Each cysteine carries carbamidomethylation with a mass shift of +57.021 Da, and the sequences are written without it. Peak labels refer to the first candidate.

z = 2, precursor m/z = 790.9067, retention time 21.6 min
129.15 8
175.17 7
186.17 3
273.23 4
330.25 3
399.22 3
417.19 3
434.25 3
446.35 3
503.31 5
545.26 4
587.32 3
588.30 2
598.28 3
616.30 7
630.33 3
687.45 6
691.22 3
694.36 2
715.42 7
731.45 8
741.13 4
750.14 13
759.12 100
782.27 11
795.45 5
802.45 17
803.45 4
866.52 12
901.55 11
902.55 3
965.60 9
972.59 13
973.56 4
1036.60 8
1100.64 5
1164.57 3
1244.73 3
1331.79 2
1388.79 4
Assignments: nothing assigned
Call: unknown
Precursor neutral mass: 1579.799 Da

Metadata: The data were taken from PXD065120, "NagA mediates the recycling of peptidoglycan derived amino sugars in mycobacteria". Taxon: Mycolicibacterium smegmatis. Peptides were generated by digestion with trypsin. Note that the instrument was Orbitrap Fusion. Fragments were measured at unit resolution, so match them within 0.5 m/z.